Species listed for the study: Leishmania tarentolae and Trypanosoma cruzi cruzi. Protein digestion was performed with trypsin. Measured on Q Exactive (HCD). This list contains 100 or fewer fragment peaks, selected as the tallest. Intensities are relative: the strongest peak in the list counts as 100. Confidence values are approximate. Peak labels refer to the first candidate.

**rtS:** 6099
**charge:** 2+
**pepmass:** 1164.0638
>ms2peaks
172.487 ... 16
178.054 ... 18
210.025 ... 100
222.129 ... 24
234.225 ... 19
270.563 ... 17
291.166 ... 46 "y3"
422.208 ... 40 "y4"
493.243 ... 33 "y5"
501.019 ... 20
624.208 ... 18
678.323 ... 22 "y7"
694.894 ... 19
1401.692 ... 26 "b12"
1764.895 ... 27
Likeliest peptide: FYQHRPSLASVDTFNAAMSGK 0.90
PTMs: none
Formula: C103H155N29O31S
Precursor error: -1.5 ppm
Explained intensity: 38%
Protein: Uncharacterized protein (LtaPh_0801200, A0A640KAH6)
Protein positions: 190-210
Stretches of unproven order: F1-D12, T13-F14, N15-A16, S19-K21